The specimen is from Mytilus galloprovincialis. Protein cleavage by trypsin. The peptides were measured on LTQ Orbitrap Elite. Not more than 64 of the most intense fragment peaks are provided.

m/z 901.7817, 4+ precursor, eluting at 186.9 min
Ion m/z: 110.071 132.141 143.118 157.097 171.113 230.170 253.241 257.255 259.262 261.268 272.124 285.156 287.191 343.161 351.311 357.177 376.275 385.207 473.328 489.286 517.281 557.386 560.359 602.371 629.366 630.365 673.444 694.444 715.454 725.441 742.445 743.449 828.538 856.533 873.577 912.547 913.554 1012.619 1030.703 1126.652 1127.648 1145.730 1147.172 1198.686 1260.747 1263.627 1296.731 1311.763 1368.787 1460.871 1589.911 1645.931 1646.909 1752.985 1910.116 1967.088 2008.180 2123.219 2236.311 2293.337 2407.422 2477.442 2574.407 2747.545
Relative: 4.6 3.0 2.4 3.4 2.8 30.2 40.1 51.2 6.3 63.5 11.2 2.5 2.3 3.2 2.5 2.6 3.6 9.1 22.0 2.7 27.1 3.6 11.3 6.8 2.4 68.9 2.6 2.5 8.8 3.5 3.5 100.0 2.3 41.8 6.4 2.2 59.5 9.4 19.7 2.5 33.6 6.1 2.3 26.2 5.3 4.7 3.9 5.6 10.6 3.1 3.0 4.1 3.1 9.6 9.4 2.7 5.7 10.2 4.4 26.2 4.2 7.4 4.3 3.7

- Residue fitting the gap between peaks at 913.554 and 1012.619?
  Gap 99.065: valine (V), residue mass 99.068.

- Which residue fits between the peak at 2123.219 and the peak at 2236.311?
  They sit 113.092 apart, and that matches leucine or isoleucine (L/I) (residue mass 113.084).

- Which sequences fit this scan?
  [TMT6plex]-GTELLLGVDALGLNVYEK[TMT6plex]DDK[TMT6plex]LSPK[TMT6plex]
Estimated probability: 0.99

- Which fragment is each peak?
  143.118 = int(LG-CO), 157.097 = int(GV), 171.113 = int(LG), 230.170 = intact tag, 272.124 = int(GVD), 285.156 = int(GLN), 287.191 = b1, 343.161 = int(GVDA), 357.177 = int(DALG), 376.275 = y1, 385.207 = int(LGVD), 473.328 = y2, 489.286 = a3, 517.281 = b3, 560.359 = y3, 602.371 = a4, 630.365 = b4, 673.444 = y4, 715.454 = a5, 725.441 = b5-H2O, 743.449 = b5, 828.538 = a6, 856.533 = b6, 913.554 = b7, 1012.619 = b8, 1030.703 = y5, 1127.648 = b9, 1145.730 = y6, 1147.172 = y14++, 1198.686 = b10, 1260.747 = y7, 1311.763 = b11, 1368.787 = b12, 1910.116 = y10, 2123.219 = y12, 2236.311 = y13, 2293.337 = y14, 2477.442 = y16, 2574.407 = b20

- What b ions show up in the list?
  b1, b3, b4, b5, b6, b7, b8, b9, b10, b11, b12 and b20.

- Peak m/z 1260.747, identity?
  The identity of the m/z 1260.747 peak is y7: the last 7 residues (DDKLSPK), charge 1+.